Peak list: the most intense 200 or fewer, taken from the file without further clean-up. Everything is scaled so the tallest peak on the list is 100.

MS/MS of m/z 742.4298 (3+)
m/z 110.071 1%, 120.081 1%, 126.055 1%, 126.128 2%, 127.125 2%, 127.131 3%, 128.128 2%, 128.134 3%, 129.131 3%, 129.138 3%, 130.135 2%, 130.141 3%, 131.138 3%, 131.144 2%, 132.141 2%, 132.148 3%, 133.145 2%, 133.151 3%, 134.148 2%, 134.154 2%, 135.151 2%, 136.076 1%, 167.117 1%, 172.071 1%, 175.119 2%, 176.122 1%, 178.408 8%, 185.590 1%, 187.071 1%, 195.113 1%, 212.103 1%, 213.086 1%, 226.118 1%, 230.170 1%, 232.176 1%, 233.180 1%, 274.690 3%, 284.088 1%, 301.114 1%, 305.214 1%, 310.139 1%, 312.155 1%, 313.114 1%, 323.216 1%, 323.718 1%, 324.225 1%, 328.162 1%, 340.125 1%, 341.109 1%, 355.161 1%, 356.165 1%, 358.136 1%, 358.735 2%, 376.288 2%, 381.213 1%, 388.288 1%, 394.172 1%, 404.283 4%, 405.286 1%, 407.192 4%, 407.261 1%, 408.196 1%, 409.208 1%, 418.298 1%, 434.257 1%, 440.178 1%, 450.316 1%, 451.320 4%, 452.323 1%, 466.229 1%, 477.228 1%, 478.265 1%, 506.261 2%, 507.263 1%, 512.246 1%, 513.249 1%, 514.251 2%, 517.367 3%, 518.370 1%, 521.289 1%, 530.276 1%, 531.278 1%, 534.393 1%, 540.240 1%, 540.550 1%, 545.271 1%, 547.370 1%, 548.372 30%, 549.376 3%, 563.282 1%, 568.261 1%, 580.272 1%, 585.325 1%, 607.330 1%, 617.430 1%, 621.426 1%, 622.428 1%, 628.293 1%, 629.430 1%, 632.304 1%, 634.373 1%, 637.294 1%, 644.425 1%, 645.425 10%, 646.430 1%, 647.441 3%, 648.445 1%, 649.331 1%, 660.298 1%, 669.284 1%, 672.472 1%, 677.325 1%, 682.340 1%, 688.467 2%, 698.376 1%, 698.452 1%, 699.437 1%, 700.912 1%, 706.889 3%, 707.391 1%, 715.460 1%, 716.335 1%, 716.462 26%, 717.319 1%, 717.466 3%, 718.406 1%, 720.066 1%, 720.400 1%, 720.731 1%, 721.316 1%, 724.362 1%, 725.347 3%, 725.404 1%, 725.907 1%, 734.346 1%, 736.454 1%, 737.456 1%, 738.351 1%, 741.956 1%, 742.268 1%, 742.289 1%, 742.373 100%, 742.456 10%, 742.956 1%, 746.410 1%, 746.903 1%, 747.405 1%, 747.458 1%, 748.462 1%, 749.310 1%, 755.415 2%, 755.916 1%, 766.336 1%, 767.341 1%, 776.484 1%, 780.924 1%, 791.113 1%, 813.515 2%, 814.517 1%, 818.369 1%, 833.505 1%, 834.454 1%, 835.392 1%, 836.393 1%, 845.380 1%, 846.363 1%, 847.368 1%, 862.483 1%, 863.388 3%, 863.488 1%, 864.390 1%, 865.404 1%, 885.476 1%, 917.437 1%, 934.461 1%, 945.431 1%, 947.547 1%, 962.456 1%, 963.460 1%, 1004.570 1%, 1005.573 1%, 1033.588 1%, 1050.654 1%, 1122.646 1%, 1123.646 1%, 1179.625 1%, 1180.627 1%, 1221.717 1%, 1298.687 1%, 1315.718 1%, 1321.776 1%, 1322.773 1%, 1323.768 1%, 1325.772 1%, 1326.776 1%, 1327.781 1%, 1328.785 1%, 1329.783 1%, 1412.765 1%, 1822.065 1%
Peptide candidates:
* [TMTpro]-VLQAPPPDVGNGEVPK[TMTpro] (prob. 0.99)
Modifications: a TMTpro tag on the N-terminus and a TMTpro tag on K16
Formula: C88[13C]14H167N21[15N]4O29
Share of listed intensity explained: 48%
Backbone bonds with an ion: 14 of 15
Source protein: Remodeling and spacing factor 1 (RSF1, Q96T23)
Protein's organism: Homo sapiens
Observed mass: 2224.268 Da
Explained peaks: {"548.372": "y2", "716.462": "b4", "645.425": "b3", "451.320": "y1", "404.283": "b1", "407.192": "int PPPD", "717.466": "b4 M+1", "517.367": "b2", "129.131": "reporter ion", "128.134": "reporter ion", "647.441": "y3", "706.889": "y11^2", "274.690": "y2^2", "129.138": "reporter ion", "132.148": "reporter ion", "133.151": "reporter ion", "549.376": "y2 M+1", "131.138": "reporter ion", "127.131": "reporter ion", "130.141": "reporter ion", "128.128": "reporter ion", "130.135": "reporter ion", "127.125": "reporter ion", "133.145": "reporter ion", "131.144": "reporter ion", "134.154": "reporter ion", "126.128": "reporter ion", "813.515": "b5", "132.141": "reporter ion", "688.467": "a4", "134.148": "reporter ion", "506.261": "int PPPDV", "135.151": "reporter ion", "755.415": "y12^2", "376.288": "a1", "305.214": "tag ion", "1122.646": "b8", "833.505": "y5", "1004.570": "y7", "646.430": "b3 M+1", "310.139": "int PPD", "409.208": "int PPDV", "617.430": "a3", "563.282": "int PPPDVG", "301.114": "int NGE", "1315.718": "y10", "452.323": "y1 M+1", "707.391": "y11^2 M+1", "1221.717": "b9", "755.916": "y12^2 M+1", "580.272": "int PPDVGN", "776.484": "y4", "698.376": "y11-NH3^2", "746.903": "y12-NH3^2", "408.196": "int PPPD M+1", "507.263": "int PPPDV M+1", "172.071": "int GN", "466.229": "int PPDVG", "518.370": "b2 M+1", "1123.646": "b8 M+1", "540.240": "int PDVGNG", "213.086": "int PD", "1298.687": "y10-NH3", "167.117": "int PP-CO", "358.136": "int GNGE", "1412.765": "y11", "947.547": "y6", "648.445": "y3 M+1", "324.225": "y3^2", "747.405": "y12-NH3^2 M+1", "629.430": "y3-H2O", "187.071": "int GE", "1005.573": "y7 M+1", "328.162": "int VGNG", "405.286": "b1 M+1", "312.155": "int PDV", "699.437": "b4-NH3", "746.410": "y12-H2O^2", "698.452": "b4-H2O", "814.517": "b5 M+1", "195.113": "int PP"}

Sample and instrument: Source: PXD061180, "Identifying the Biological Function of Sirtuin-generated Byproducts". The sample comes from Homo sapiens. Recorded for this sample: strain: HCT116; material: cell lysate; extract: soluble fraction after 48-58 °C heat gradient; multiplexed treatments: water control, O-acetyl-ADP-ribose, ADP-ribose, nicotinamide, NAD, AMP (1 mM each). Protease used: trypsin. Mass spectrometer: Orbitrap Fusion Lumos. Fragmentation method: HCD.